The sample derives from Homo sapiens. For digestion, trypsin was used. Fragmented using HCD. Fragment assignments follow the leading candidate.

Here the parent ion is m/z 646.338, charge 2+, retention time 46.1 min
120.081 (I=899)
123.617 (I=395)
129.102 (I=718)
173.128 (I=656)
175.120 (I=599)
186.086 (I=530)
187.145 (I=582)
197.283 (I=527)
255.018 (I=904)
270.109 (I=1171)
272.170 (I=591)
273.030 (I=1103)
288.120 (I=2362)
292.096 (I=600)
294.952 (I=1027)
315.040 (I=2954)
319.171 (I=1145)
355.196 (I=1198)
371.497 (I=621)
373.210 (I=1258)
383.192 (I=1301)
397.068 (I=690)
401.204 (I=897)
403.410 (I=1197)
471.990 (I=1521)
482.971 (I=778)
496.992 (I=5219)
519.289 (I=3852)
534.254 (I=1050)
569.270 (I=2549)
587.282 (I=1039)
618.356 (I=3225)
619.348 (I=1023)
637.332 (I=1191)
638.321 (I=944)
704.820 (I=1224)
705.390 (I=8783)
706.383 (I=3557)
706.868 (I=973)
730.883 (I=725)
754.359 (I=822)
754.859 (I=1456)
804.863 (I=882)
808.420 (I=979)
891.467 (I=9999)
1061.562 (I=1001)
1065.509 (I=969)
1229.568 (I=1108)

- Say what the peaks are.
  175.120 = y1; 270.109 = b3-H2O; 288.120 = b3; 319.171 = y3; 373.210 = a4; 383.192 = b4-H2O; 401.204 = b4; 519.289 = y5; 569.270 = b5-H2O; 587.282 = b5; 618.356 = y6; 637.332 = parent-H2O^2; 705.390 = y7; 891.467 = y8; 1061.562 = y10

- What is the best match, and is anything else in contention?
  1) ETGLWSVTVSGR, probability 99%

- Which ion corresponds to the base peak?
  Identity of m/z 891.467: y8 - the last 8 residues (WSVTVSGR), charge 1+.